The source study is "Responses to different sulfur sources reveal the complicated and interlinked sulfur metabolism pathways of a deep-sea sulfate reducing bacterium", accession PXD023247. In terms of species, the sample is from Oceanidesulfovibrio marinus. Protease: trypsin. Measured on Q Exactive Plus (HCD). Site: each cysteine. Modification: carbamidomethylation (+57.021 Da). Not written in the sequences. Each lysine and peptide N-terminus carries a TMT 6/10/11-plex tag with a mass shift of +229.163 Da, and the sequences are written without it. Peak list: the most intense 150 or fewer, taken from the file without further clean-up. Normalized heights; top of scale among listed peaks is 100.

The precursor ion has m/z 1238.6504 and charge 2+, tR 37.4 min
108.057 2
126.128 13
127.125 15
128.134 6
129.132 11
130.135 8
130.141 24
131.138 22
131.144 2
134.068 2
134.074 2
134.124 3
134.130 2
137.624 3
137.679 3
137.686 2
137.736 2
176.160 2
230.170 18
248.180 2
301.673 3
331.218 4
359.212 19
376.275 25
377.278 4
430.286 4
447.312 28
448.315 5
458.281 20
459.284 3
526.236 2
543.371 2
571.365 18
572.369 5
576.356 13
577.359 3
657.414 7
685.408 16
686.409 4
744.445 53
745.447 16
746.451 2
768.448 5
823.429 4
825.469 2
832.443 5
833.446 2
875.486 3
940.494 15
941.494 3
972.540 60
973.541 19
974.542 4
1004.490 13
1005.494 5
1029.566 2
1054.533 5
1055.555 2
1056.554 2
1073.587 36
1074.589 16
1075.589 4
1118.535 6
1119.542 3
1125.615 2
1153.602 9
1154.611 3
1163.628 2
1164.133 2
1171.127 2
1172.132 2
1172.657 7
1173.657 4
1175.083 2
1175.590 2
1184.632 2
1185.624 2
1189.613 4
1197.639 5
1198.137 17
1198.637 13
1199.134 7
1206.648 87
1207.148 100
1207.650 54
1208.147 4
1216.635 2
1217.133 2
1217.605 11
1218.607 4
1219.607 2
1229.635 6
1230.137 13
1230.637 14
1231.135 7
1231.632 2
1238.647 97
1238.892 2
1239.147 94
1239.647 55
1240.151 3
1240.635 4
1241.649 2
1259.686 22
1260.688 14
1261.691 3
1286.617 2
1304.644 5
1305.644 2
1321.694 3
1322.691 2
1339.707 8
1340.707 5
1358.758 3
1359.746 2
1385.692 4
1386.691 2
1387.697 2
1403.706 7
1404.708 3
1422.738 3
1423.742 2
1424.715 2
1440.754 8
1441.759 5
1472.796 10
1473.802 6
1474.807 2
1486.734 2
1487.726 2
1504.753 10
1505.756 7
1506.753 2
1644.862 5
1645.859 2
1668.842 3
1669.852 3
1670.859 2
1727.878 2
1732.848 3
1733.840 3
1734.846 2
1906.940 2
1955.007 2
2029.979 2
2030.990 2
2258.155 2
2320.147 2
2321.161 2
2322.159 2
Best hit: EVLNM[Oxidation]GDNVSVTPMPAEAK
Reliability: 99%
Also possible: -
Formula: C100[13C]8H180N24[15N]2O35S2 | Monoisotopic mass: 2475.2755 Da | Error: +4.3 ppm | Matched intensity: 91% | Cleavages seen: 16 of 18 | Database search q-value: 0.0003 | Protein match: Uncharacterized protein (DQK91_02315, A0A6P1ZLU3) | Taxon: Oceanidesulfovibrio marinus | Neutral mass: 2475.286 Da | Residues the ladder does not order: G6-D7, P15-A16
Peak labels: 376.275 -> y1 +K; 447.312 -> y2 +A; 576.356 -> y3 +E; 744.445 -> y5 +PA; 875.486 -> y6 +M; 972.540 -> y7 +P; 1073.587 -> y8 +T; 1172.657 -> y9 +V; 1259.686 -> y10 +S; 1358.758 -> y11 +V; 1472.796 -> y12 +N; 359.212 -> b1 +E; 458.281 -> b2 +V; 571.365 -> b3 +L; 685.408 -> b4 +N; 832.443 -> b5 +M[Oxidation]; 1004.490 -> b7 +GD; 1118.535 -> b8 +N; 1217.605 -> b9 +V; 1304.644 -> b10 +S; 1403.706 -> b11 +V; 1504.753 -> b12 +T; 1732.848 -> b14 +PM; 2029.979 -> b17 +PAE; 1727.878 -> y15-CH4SO; 1955.007 -> y17-CH4SO; 768.448 -> b5-CH4SO; 825.469 -> b6-CH4SO; 940.494 -> b7-CH4SO; 1054.533 -> b8-CH4SO; 1153.602 -> b9-CH4SO; 1240.635 -> b10-CH4SO; 1286.617 -> b10-H2O; 1339.707 -> b11-CH4SO; 1385.692 -> b11-H2O; 1440.754 -> b12-CH4SO; 1486.734 -> b12-H2O; 1487.726 -> b12-NH3; 1668.842 -> b14-CH4SO; 331.218 -> a1; 430.286 -> a2; 543.371 -> a3; 657.414 -> a4; 1189.613 -> a9; 1206.648 -> prec-CH4SO^2+; 1229.635 -> prec-H2O^2+; 1230.137 -> prec-NH3^2+; 1238.647 -> prec^2+; 526.236 -> int PMPAE; 230.170 -> intact tag; 126.128 -> tag reporter; 127.125 -> tag reporter; 128.134 -> tag reporter; 129.132 -> tag reporter; 130.135 -> tag reporter; 130.141 -> tag reporter; 131.138 -> tag reporter; 131.144 -> tag reporter; 377.278 -> y1 M+1; 448.315 -> y2 M+1; 459.284 -> b2 M+1; 572.369 -> b3 M+1; 577.359 -> y3 M+1; 686.409 -> b4 M+1; 745.447 -> y5 M+1; 746.451 -> y5 M+2; 833.446 -> b5 M+1; 941.494 -> b7-CH4SO M+1; 973.541 -> y7 M+1; 974.542 -> y7 M+2; 1005.494 -> b7 M+1; 1074.589 -> y8 M+1; 1075.589 -> y8 M+2; 1119.542 -> b8 M+1; 1154.611 -> b9-CH4SO M+1; 1173.657 -> y9 M+1; 1207.148 -> prec-CH4SO^2+ M+1; 1207.650 -> prec-CH4SO^2+ M+2; 1208.147 -> prec-CH4SO^2+ M+3; 1218.607 -> b9 M+1; 1219.607 -> b9 M+2; 1230.637 -> prec-NH3^2+ M+1; 1231.135 -> prec-NH3^2+ M+2; 1231.632 -> prec-NH3^2+ M+3; 1239.147 -> prec^2+ M+1; 1239.647 -> prec^2+ M+2; 1240.151 -> prec^2+ M+3; 1241.649 -> b10-CH4SO M+1; 1260.688 -> y10 M+1; 1261.691 -> y10 M+2; 1305.644 -> b10 M+1; 1340.707 -> b11-CH4SO M+1; 1386.691 -> b11-H2O M+1; 1387.697 -> b11-H2O M+2; 1404.708 -> b11 M+1; 1441.759 -> b12-CH4SO M+1; 1473.802 -> y12 M+1; 1474.807 -> y12 M+2; 1505.756 -> b12 M+1; 1506.753 -> b12 M+2; 1669.852 -> b14-CH4SO M+1; 1670.859 -> b14-CH4SO M+2; 1733.840 -> b14 M+1; 1734.846 -> b14 M+2; 2030.990 -> b17 M+1